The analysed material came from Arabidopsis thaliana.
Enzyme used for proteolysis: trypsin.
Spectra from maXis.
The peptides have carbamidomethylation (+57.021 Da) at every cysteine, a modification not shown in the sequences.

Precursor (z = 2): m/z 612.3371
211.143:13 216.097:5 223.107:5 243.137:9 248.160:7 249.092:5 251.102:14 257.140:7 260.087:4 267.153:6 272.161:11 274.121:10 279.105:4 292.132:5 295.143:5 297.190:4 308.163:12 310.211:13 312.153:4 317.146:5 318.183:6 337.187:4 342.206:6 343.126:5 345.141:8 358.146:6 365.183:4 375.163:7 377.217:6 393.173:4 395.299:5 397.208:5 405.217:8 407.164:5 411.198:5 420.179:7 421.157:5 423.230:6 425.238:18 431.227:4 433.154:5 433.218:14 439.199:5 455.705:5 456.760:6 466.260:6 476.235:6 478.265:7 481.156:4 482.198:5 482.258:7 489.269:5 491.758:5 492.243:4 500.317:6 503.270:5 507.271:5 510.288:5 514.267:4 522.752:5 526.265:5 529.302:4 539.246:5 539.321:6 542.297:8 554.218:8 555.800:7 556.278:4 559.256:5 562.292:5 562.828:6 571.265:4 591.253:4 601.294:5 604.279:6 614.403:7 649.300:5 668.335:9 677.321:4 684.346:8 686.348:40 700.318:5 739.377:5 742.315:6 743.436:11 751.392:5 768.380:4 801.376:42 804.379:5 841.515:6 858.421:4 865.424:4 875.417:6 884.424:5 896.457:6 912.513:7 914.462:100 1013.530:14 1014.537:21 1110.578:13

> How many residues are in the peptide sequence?
Residues: 11.

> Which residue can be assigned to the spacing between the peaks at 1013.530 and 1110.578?
Gap: 97.048 | Match: proline (P) | Residue mass: 97.053

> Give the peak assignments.
248.160 is y2 +TK, 542.297 is y4 +FF, 686.348 is y6 +GS, 801.376 is y7 +D, 914.462 is y8 +L, 1013.530 is y9 +V, 507.271 is y9++, 1110.578 is y10 +P, 555.800 is y10++, 211.143 is b2 +LP, 310.211 is b3 +V, 377.217 is y3-H2O, 668.335 is y6-H2O, 896.457 is y8-H2O, 260.087 is internal DGS, 425.238 is internal PVLD, 439.199 is internal GSFF, 482.258 is internal PVLDG

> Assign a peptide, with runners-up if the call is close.
LPVLDGSFFTK (confidence 99%)